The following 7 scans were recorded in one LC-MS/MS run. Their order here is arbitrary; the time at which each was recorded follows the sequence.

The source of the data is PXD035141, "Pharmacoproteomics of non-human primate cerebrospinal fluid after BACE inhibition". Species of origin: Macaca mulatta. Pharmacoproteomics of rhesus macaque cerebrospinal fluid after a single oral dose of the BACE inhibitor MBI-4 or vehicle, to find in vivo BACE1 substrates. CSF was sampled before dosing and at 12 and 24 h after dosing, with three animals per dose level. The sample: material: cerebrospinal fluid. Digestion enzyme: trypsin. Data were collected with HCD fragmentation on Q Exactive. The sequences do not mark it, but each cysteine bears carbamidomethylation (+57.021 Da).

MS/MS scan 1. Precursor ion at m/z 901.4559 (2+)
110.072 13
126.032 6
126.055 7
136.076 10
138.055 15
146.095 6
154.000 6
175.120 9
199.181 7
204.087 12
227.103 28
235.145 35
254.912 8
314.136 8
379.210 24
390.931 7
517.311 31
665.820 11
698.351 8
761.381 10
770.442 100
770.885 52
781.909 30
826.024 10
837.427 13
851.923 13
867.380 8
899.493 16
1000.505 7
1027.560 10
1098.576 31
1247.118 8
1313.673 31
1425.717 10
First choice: VYPESQAQEPGVAASLR
Probability: 99%
Assignments:
110.072 13 unknown
126.032 6 unknown
126.055 7 unknown
136.076 10 imm Y
138.055 15 unknown
146.095 6 unknown
154.000 6 unknown
175.120 9 y1
199.181 7 unknown
204.087 12 unknown
227.103 28 internal PE
235.145 35 a2
254.912 8 unknown
314.136 8 internal PES
379.210 24 unknown
390.931 7 unknown
517.311 31 y5
665.820 11 unknown
698.351 8 unknown
761.381 10 y15-H2O 2+
770.442 100 y8
770.885 52 unknown
781.909 30 unknown
826.024 10 unknown
837.427 13 unknown
851.923 13 y16 2+
867.380 8 unknown
899.493 16 y9
1000.505 7 unknown
1027.560 10 y10
1098.576 31 y11
1247.118 8 unknown
1313.673 31 y13
1425.717 10 y14-NH3
tR = 84.4 min

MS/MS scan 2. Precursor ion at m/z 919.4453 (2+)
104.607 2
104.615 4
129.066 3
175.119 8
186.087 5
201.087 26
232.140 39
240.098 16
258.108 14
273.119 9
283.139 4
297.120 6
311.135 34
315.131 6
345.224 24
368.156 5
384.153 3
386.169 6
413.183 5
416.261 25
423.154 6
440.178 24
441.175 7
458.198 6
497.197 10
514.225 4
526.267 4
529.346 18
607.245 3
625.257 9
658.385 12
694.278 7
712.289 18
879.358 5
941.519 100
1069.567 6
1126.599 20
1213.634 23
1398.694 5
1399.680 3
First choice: (pyro)-QQAEGQSGQPWELALGR
Probability: 99%
Assignments:
104.607 2 unknown
104.615 4 unknown
129.066 3 unknown
175.119 8 y1
186.087 5 internal GQ
201.087 26 internal AE
232.140 39 y2
240.098 16 b2
258.108 14 internal AEG
273.119 9 internal GQS
283.139 4 a3
297.120 6 internal EGQ-H2O
311.135 34 b3
315.131 6 internal EGQ
345.224 24 y3
368.156 5 unknown
384.153 3 unknown
386.169 6 internal QAEG
413.183 5 internal PWE
416.261 25 y4
423.154 6 b4-NH3
440.178 24 b4
441.175 7 unknown
458.198 6 unknown
497.197 10 b5
514.225 4 unknown
526.267 4 internal PWEL
529.346 18 y5
607.245 3 b6-H2O
625.257 9 b6
658.385 12 y6
694.278 7 b7-H2O
712.289 18 b7
879.358 5 b9-H2O
941.519 100 y8
1069.567 6 unknown
1126.599 20 y10
1213.634 23 y11
1398.694 5 unknown
1399.680 3 unknown
tR = 158.0 min

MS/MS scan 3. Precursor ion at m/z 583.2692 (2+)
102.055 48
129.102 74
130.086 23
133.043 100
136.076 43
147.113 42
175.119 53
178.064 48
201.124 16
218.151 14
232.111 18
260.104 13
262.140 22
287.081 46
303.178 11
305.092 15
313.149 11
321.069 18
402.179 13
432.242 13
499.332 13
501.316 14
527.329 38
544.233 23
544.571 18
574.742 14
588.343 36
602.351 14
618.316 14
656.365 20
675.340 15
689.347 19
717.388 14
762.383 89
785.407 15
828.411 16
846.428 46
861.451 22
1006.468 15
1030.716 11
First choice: GSCVCVAAVDK
Probability: 99%
Assignments:
102.055 48 unknown
129.102 74 y1-H2O
130.086 23 y1-NH3
133.043 100 imm C(cam)
136.076 43 unknown
147.113 42 y1
175.119 53 unknown
178.064 48 unknown
201.124 16 unknown
218.151 14 unknown
232.111 18 unknown
260.104 13 unknown
262.140 22 y2
287.081 46 b3-H2O
303.178 11 unknown
305.092 15 b3
313.149 11 unknown
321.069 18 unknown
402.179 13 internal CVAA
432.242 13 y4
499.332 13 unknown
501.316 14 unknown
527.329 38 unknown
544.233 23 unknown
544.571 18 unknown
574.742 14 unknown
588.343 36 unknown
602.351 14 y6
618.316 14 unknown
656.365 20 unknown
675.340 15 unknown
689.347 19 unknown
717.388 14 unknown
762.383 89 y7
785.407 15 unknown
828.411 16 unknown
846.428 46 unknown
861.451 22 y8
1006.468 15 unknown
1030.716 11 unknown
tR = 43.5 min

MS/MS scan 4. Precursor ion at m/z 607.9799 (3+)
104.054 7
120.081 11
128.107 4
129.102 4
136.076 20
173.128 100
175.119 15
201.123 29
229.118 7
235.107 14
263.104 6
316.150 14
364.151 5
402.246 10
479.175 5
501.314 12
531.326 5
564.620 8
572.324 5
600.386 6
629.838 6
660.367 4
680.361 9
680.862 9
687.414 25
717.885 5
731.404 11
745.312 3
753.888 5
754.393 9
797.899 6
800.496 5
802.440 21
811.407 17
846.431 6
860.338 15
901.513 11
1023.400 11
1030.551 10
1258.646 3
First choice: SLDFTDLEVAAEKIDR
Probability: 99%
Assignments:
104.054 7 unknown
120.081 11 imm F
128.107 4 unknown
129.102 4 unknown
136.076 20 unknown
173.128 100 a2
175.119 15 y1
201.123 29 b2
229.118 7 internal LD
235.107 14 internal DF-CO
263.104 6 internal DF
316.150 14 b3
364.151 5 internal DFT
402.246 10 unknown
479.175 5 internal DFTD
501.314 12 unknown
531.326 5 y4
564.620 8 unknown
572.324 5 y10 2+
600.386 6 unknown
629.838 6 y11 2+
660.367 4 y5
680.361 9 y12 2+
680.862 9 y12 2+ isotope
687.414 25 unknown
717.885 5 unknown
731.404 11 y6
745.312 3 unknown
753.888 5 y13 2+
754.393 9 y13 2+ isotope
797.899 6 unknown
800.496 5 unknown
802.440 21 y7
811.407 17 y14 2+
846.431 6 unknown
860.338 15 unknown
901.513 11 y8
1023.400 11 unknown
1030.551 10 y9
1258.646 3 unknown
Further peaks fit a co-eluting peptide: RMPCAEDYLSVVLNR (3+, m/z 608.30): 402.246 [y3], 501.314 [y4], 600.386 [y5], 687.414 [y6], 745.312 [b6], 800.496 [y7], 860.338 [b7], 1023.400 [b8]
tR = 155.8 min

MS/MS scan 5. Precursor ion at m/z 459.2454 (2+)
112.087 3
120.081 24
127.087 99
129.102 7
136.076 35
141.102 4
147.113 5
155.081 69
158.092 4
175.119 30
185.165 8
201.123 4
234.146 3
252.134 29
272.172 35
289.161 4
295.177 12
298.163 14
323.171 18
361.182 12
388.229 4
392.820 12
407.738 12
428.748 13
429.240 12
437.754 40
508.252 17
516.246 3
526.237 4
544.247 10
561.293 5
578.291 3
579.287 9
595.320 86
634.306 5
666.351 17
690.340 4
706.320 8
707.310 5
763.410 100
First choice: GPPAPPEPR
Probability: 99%
Assignments:
112.087 3 imm R-NH3
120.081 24 unknown
127.087 99 a2
129.102 7 unknown
136.076 35 unknown
141.102 4 unknown
147.113 5 unknown
155.081 69 b2
158.092 4 y1-NH3
175.119 30 y1
185.165 8 unknown
201.123 4 unknown
234.146 3 unknown
252.134 29 b3
272.172 35 y2
289.161 4 y5-H2O 2+
295.177 12 a4
298.163 14 y5 2+
323.171 18 b4
361.182 12 unknown
388.229 4 unknown
392.820 12 unknown
407.738 12 unknown
428.748 13 unknown
429.240 12 unknown
437.754 40 unknown
508.252 17 unknown
516.246 3 unknown
526.237 4 unknown
544.247 10 unknown
561.293 5 unknown
578.291 3 y5-NH3
579.287 9 unknown
595.320 86 y5
634.306 5 unknown
666.351 17 y6
690.340 4 unknown
706.320 8 unknown
707.310 5 unknown
763.410 100 y7
tR = 33.6 min

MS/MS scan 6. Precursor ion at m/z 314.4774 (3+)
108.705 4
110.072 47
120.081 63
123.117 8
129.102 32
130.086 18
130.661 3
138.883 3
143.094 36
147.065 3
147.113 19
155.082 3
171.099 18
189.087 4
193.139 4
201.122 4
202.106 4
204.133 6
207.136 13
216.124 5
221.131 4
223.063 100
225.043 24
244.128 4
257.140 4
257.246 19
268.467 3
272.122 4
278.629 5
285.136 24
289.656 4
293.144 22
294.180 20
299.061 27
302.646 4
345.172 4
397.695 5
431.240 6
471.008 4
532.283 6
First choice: M(ox)DTFHFK
Probability: 98%
Assignments:
108.705 4 unknown
110.072 47 imm H
120.081 63 imm F
123.117 8 unknown
129.102 32 y1-H2O
130.086 18 y1-NH3
130.661 3 unknown
138.883 3 unknown
143.094 36 unknown
147.065 3 unknown
147.113 19 y1
155.082 3 unknown
171.099 18 unknown
189.087 4 unknown
193.139 4 unknown
201.122 4 unknown
202.106 4 unknown
204.133 6 unknown
207.136 13 unknown
216.124 5 y3 2+
221.131 4 unknown
223.063 100 unknown
225.043 24 unknown
244.128 4 unknown
257.140 4 unknown
257.246 19 unknown
268.467 3 unknown
272.122 4 unknown
278.629 5 unknown
285.136 24 unknown
289.656 4 y4 2+
293.144 22 precursor-CH4SO 3+
294.180 20 y2
299.061 27 unknown
302.646 4 unknown
345.172 4 unknown
397.695 5 y6 2+
431.240 6 y3
471.008 4 unknown
532.283 6 unknown
tR = 48.5 min

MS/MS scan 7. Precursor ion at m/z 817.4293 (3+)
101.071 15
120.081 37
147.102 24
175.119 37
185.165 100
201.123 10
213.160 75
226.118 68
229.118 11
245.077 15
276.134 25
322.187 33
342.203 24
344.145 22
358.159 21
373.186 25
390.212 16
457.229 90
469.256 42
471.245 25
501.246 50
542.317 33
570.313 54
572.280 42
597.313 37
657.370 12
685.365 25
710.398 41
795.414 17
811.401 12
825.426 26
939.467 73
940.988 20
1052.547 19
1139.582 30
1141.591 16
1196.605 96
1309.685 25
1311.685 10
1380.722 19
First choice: LVEDIPQFQALGSLNDLQFFR
Probability: 99%
Assignments:
101.071 15 imm Q
120.081 37 imm F
147.102 24 unknown
175.119 37 y1
185.165 100 a2
201.123 10 internal SL
213.160 75 b2
226.118 68 internal PQ
229.118 11 internal VE
245.077 15 internal ED
276.134 25 internal QF
322.187 33 y2
342.203 24 b3
344.145 22 internal VED
358.159 21 internal EDI
373.186 25 internal PQF
390.212 16 unknown
457.229 90 b4
469.256 42 y3
471.245 25 unknown
501.246 50 internal PQFQ
542.317 33 a5
570.313 54 b5
572.280 42 internal PQFQA
597.313 37 y4
657.370 12 unknown
685.365 25 internal PQFQAL
710.398 41 y5
795.414 17 unknown
811.401 12 unknown
825.426 26 y6
939.467 73 y7
940.988 20 y16 2+
1052.547 19 y8
1139.582 30 y9
1141.591 16 b10
1196.605 96 y10
1309.685 25 y11
1311.685 10 b12
1380.722 19 y12
tR = 210.6 min